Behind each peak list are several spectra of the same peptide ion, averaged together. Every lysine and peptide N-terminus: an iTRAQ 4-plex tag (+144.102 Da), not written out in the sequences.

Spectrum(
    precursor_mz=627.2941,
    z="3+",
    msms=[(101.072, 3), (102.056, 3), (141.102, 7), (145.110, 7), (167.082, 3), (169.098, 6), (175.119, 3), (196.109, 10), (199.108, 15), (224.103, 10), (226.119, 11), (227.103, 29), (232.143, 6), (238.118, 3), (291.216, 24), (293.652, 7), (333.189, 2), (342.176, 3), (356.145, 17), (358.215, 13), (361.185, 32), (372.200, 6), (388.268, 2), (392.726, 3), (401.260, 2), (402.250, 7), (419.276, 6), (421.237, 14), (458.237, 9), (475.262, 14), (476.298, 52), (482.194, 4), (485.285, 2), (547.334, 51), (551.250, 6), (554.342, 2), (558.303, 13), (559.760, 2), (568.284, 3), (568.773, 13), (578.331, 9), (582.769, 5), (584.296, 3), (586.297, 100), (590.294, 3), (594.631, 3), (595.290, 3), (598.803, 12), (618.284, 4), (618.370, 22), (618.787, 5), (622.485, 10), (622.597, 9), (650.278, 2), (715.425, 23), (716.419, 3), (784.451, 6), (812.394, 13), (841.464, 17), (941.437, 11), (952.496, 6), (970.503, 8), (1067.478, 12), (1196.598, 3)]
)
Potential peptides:
1. SEPQPEEGS(+79.97)PAAGQK (almost certain)
Mods: phosphorylation on S9; Chemical formula: C70[13C]6H123N20[15N]2O31P; Protein match: DNA (cytosine-5)-methyltransferase 3A (Dnmt3a, O88508); Stretches of unproven order: P5-E6, G8-S9
Assignments:
* 101.072 = Q immonium
* 102.056 = E immonium
* 141.102 = int PA-28
* 145.110 = cleaved tag
* 169.098 = int PA
* 199.108 = int EP-28
* 226.119 = int PQ
* 227.103 = int EP
* 232.143 = b1
* 291.216 = y1
* 333.189 = a2
* 356.145 = int PEE
* 358.215 = y6^2+
* 361.185 = b2
* 392.726 = y7-98^2+
* 401.260 = y2-18
* 402.250 = y2-17
* 419.276 = y2
* 421.237 = y8-98^2+
* 458.237 = b3
* 476.298 = y3
* 547.334 = y4
* 558.303 = a4
* 568.284 = b4-18
* 586.297 = b4
* 598.803 = y11-98^2+
* 618.370 = y5
* 715.425 = y6
* 716.419 = y6 M+1
* 784.451 = y7-98
* 812.394 = b6
* 841.464 = y8-98
* 941.437 = b7
* 970.503 = y9-98
* 1067.478 = b9-98
* 1196.598 = y11-98

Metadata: The sample analysed here came from Mus musculus. The technique used to fragment the peptides was HCD.